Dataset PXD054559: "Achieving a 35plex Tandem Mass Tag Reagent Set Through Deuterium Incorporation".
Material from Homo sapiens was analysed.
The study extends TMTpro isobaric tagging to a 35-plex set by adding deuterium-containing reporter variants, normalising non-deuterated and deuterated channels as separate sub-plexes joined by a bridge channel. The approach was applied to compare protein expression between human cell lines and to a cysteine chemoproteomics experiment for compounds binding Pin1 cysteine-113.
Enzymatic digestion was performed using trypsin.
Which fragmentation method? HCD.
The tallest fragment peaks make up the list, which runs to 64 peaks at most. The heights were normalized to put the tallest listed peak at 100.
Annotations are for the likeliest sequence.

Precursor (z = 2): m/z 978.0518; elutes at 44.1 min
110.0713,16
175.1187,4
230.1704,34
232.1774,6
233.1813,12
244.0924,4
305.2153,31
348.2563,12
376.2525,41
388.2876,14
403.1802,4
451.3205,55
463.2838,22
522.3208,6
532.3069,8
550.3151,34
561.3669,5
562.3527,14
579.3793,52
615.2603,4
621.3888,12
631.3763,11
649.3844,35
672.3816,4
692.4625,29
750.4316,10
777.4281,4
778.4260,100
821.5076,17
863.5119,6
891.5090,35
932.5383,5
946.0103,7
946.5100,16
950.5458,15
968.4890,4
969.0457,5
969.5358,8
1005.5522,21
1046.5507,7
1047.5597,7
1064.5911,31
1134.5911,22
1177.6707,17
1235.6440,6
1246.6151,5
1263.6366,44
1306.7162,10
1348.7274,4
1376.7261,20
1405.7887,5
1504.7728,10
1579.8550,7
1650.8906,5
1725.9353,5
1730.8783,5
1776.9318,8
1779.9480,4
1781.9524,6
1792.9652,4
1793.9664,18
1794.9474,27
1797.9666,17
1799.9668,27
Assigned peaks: 451.3205 -> y1 +K[+304.2071]; 579.3793 -> y2 +Q; 692.4625 -> y3 +I; 821.5076 -> y4 +E; 950.5458 -> y5 +E; 1064.5911 -> y6 +N; 1177.6707 -> y7 +I; 1306.7162 -> y8 +E; 1405.7887 -> y9 +V; 1579.8550 -> y11 +SS; 376.2525 -> b1 +[+304.2071]-A; 463.2838 -> b2 +S; 550.3151 -> b3 +S; 649.3844 -> b4 +V; 778.4260 -> b5 +E; 891.5090 -> b6 +I; 1005.5522 -> b7 +N; 1134.5911 -> b8 +E; 1263.6366 -> b9 +E; 1376.7261 -> b10 +I; 1504.7728 -> b11 +Q; 561.3669 -> y2-H2O; 562.3527 -> y2-NH3; 932.5383 -> y5-H2O; 1047.5597 -> y6-NH3; 532.3069 -> b3-H2O; 631.3763 -> b4-H2O; 1246.6151 -> b9-NH3; 348.2563 -> a1; 522.3208 -> a3; 621.3888 -> a4; 750.4316 -> a5; 863.5119 -> a6; 1235.6440 -> a9; 1348.7274 -> a10; 969.0457 -> parent-H2O^2+; 969.5358 -> parent-NH3^2+; 244.0924 -> int(NE); 403.1802 -> int(SSVE); 305.2153 -> whole tag
Suggested sequence: [+304.2071]-ASSVEINEEIQK[+304.2071] (confidence 99%)
Modified residues: a TMTpro tag on the N-terminus and a TMTpro tag on K12
Molecular formula: C72[13C]14H145N17[15N]4O29
Calculated mass: 1954.0868 Da
Matched intensity: 75%
Bond coverage: 11 of 11
Species: Homo sapiens
Precursor neutral mass: 1954.089 Da
Residues whose order the peaks leave open: none